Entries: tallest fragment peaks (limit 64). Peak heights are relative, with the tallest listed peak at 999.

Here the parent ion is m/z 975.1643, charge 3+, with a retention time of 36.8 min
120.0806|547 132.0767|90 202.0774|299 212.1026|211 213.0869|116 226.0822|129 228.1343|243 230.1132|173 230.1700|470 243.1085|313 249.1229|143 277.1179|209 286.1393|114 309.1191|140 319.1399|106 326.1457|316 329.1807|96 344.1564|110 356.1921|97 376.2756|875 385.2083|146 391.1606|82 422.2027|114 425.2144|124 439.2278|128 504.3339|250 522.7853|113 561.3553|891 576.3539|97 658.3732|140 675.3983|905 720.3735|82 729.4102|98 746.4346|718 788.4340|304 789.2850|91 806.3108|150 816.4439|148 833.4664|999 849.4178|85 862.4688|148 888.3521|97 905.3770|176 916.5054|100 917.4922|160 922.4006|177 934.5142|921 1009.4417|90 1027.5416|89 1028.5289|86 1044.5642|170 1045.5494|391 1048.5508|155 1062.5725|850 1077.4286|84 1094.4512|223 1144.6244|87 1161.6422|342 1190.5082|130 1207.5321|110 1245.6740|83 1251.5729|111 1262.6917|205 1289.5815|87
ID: FENGFNNVGDIVLNQTVQTSANGQK(tmt)
Posterior probability: 0.99
Elemental formula: C123[13C]4H200N35[15N]O43
Calculated mass: 2922.4675 Da
Precursor mass error: +1.2 ppm
Explained intensity: 83%
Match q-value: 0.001
Residues the ladder does not order: F1-E2, G4-V8, G9-D10, V12-Q15
Assignments:
- 376.2756: y1
- 504.3339: y2
- 561.3553: y3
- 675.3983: y4
- 746.4346: y5
- 833.4664: y6
- 934.5142: y7
- 1062.5725: y8
- 1161.6422: y9
- 1262.6917: y10
- 277.1179: b2
- 391.1606: b3
- 922.4006: b8
- 1094.4512: b10
- 1207.5321: b11
- 658.3732: y4-NH3
- 729.4102: y5-NH3
- 816.4439: y6-NH3
- 916.5054: y7-H2O
- 917.4922: y7-NH3
- 1044.5642: y8-H2O
- 1045.5494: y8-NH3
- 522.7853: y8-H2O^2
- 1144.6244: y9-NH3
- 806.3108: b7-NH3
- 905.3770: b8-NH3
- 1077.4286: b10-NH3
- 1190.5082: b11-NH3
- 1289.5815: b12-NH3
- 249.1229: a2
- 212.1026: QT-H2O internal
- 228.1343: LN internal
- 230.1132: QT internal
- 243.1085: NQ internal
- 286.1393: GDI internal
- 319.1399: NGF internal
- 326.1457: NQT-H2O internal
- 329.1807: QTV internal
- 344.1564: NQT internal
- 356.1921: LNQ internal
- 385.2083: VGDI internal
- 120.0806: imm F
- 230.1700: cleaved tag

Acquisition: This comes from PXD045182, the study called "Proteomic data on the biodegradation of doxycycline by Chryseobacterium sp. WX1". In terms of species, the sample is from Chryseobacterium sp. P567. Recorded for this sample: strain: WX1; material: cells; time: 24 h; medium: doxycycline degradation medium. Proteolytic enzyme: trypsin. Fragmentation was carried out by HCD, with Orbitrap Exploris 480 as the instrument.